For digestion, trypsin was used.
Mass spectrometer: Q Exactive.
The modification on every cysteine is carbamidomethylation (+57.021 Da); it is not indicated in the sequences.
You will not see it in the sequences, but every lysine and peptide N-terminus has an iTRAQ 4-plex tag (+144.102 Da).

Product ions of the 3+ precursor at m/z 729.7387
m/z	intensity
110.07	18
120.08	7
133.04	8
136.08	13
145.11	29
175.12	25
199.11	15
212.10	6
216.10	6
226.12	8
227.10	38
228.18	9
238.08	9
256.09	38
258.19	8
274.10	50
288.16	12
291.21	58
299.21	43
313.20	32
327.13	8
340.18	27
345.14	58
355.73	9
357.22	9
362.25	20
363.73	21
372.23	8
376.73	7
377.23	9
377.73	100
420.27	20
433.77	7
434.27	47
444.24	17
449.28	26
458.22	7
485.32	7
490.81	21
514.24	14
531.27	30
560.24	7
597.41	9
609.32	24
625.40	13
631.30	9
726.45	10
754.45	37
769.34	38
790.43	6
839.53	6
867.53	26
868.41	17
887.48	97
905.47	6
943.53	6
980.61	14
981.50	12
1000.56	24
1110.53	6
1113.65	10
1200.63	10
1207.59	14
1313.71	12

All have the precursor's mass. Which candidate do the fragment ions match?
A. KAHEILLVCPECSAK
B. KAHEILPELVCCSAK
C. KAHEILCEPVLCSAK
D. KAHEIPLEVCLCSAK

B, i.e. KAHEILPELVCCSAK.

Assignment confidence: secure, 99%
Assignments: {"291.21": "y1", "362.25": "y2", "449.28": "y3", "609.32": "y4", "769.34": "y5", "868.41": "y6", "981.50": "y7", "1110.53": "y8", "1207.59": "y9", "625.40": "b3", "313.20": "b3(2+)", "754.45": "b4", "377.73": "b4(2+)", "867.53": "b5", "434.27": "b5(2+)", "980.61": "b6", "490.81": "b6(2+)", "597.41": "a3", "726.45": "a4", "839.53": "a5", "199.11": "int PE-CO", "227.10": "int PE", "340.18": "int LPE", "110.07": "immonium H", "133.04": "immonium C(cam)", "145.11": "tag ion"}